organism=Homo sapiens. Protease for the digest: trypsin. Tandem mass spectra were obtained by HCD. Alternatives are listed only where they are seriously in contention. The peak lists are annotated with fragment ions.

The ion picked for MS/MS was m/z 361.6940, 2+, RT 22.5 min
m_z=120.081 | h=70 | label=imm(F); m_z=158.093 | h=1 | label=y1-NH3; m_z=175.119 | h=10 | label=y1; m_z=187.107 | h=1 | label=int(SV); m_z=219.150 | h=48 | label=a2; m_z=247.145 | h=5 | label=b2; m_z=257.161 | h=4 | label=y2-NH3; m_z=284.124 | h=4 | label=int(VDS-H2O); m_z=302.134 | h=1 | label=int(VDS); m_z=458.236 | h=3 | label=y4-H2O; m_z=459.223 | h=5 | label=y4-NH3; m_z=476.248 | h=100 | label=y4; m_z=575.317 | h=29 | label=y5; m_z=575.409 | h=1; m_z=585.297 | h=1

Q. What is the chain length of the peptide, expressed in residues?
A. A total of 6 residues.

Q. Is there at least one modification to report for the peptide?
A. None.

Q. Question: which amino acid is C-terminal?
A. Arginine (R)

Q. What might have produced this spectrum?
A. FVDSVR
Confidence: high

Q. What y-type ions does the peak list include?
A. y1, y4 and y5.

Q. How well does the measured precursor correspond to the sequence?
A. Theory gives m/z 361.6952; the error is then -3.4 ppm.

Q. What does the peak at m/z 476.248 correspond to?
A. The identity of the m/z 476.248 peak is y4: the last 4 residues (DSVR), charge 1+.

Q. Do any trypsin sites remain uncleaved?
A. No missed sites.